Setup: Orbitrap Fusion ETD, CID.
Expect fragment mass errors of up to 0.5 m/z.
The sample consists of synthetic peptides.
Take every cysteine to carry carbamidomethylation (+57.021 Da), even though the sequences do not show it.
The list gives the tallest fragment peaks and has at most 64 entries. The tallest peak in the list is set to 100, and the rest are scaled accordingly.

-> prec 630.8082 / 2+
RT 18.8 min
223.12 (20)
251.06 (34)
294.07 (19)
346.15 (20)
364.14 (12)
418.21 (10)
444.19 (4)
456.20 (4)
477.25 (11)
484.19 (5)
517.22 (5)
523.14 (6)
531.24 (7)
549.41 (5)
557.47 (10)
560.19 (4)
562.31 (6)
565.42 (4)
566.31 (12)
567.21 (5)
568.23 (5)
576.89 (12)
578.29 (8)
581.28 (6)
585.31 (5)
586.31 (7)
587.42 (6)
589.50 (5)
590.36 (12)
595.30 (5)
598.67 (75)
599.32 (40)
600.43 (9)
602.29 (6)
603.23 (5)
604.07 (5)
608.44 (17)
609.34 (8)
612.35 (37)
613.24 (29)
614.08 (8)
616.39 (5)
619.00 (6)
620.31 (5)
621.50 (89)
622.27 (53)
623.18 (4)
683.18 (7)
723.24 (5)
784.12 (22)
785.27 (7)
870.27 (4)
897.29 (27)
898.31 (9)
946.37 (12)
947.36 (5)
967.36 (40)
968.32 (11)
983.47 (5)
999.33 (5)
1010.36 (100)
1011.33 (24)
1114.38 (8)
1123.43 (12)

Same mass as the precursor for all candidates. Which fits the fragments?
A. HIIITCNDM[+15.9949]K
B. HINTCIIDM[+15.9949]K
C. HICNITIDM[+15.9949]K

Choice A, HIIITCNDM[+15.9949]K.

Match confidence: very high, 99%
Assigned peaks: 223.12 (a2); 251.06 (b2); 294.07 (y2); 346.15 (b3-H2O); 364.14 (b3); 477.25 (b4); 523.14 (y4); 560.19 (b5-H2O); 562.31 (y9²⁺); 578.29 (b5); 621.50 (p-H2O²⁺); 683.18 (y5); 784.12 (y6); 785.27 (y6 M+1); 897.29 (y7); 898.31 (y7 M+1); 967.36 (b8); 968.32 (b8 M+1); 1010.36 (y8); 1011.33 (y8 M+1); 1114.38 (b9); 1123.43 (y9)